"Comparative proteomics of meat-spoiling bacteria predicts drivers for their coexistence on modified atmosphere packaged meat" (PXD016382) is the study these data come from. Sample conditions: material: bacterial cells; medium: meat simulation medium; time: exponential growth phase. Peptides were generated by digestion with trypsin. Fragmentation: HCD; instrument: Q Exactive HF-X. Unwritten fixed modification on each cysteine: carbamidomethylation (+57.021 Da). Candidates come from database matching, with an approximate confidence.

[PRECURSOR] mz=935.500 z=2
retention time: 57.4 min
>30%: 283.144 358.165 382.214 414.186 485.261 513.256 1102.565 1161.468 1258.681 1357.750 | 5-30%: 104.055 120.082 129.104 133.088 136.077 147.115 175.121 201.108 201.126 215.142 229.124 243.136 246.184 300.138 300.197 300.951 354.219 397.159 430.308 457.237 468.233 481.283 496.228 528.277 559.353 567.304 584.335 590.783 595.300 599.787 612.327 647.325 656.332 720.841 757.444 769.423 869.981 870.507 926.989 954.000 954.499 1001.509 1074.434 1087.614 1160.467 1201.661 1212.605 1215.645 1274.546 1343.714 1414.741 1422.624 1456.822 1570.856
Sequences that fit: {"MPANVVGNGEQTIEALVK": "very high, 99%"}
Formula: C80H136N22O27S; Calculated mass: 1868.9666 Da; Explained intensity: 58%; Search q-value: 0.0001; Taxon: Carnobacterium maltaromaticum; Observed mass: 1868.985 Da
Annotated peaks: 147.115 is y1 | 246.184 is y2 | 430.308 is y4 | 559.353 is y5 | 1087.614 is y10 | 1201.661 is y11 | 1258.681 is y12 | 1357.750 is y13 | 1456.822 is y14 | 1570.856 is y15 | 869.981 is y17²⁺ | 300.138 is b3 | 414.186 is b4 | 513.256 is b5 | 612.327 is b6 | 129.104 is y1-H2O | 397.159 is b4-NH3 | 496.228 is b5-NH3 | 595.300 is b6-NH3 | 201.108 is a2 | 485.261 is a5 | 584.335 is a6 | 926.989 is precursor-NH3²⁺ | 215.142 is int. TI | 243.136 is int. IE | 283.144 is int. PAN | 382.214 is int. PANV | 481.283 is int. PANVV | 104.055 is M immonium